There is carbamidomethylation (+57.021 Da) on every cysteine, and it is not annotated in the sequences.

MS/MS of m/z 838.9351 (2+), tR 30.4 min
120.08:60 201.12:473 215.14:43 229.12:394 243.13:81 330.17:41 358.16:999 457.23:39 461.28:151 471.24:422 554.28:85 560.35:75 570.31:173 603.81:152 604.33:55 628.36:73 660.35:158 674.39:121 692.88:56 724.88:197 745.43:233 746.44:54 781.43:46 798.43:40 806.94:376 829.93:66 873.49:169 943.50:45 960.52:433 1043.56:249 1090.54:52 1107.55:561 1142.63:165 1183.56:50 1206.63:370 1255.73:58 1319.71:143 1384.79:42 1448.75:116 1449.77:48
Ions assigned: a2 at 201.12 | int IE-CO at 215.14 | b2 at 229.12 | int IE at 243.13 | a3 at 330.17 | b3 at 358.16 | y4 at 461.28 | b4 at 471.24 | y10^2 at 554.28 | y5 at 560.35 | b5 at 570.31 | y11^2 at 603.81 | y12^2 at 660.35 | y6 at 674.39 | y13-CH4SO^2 at 692.88 | y13^2 at 724.88 | y7 at 745.43 | y14^2 at 781.43 | precursor-CH4SO^2 at 806.94 | precursor-H2O^2 at 829.93 | y8 at 873.49 | y9-NH3 at 943.50 | y9 at 960.52 | y10-CH4SO at 1043.56 | y10-NH3 at 1090.54 | y10 at 1107.55 | y11-CH4SO at 1142.63 | y11 at 1206.63 | y12 at 1319.71 | y13 at 1448.75
Candidate peptides:
1. DIELVM(ox)SQANVSRAK	99%
Molecular formula: C69H121N21O25S; Matched intensity: 93%; Protein match: Nascent polypeptide-associated complex subunit alpha (NACA, Q13765); Location: 180-194; Observed mass: 1675.856 Da; Order taken from the database: S12-K15

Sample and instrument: Sample species: Homo sapiens. The peptides result from digestion with trypsin. Frag. method: HCD.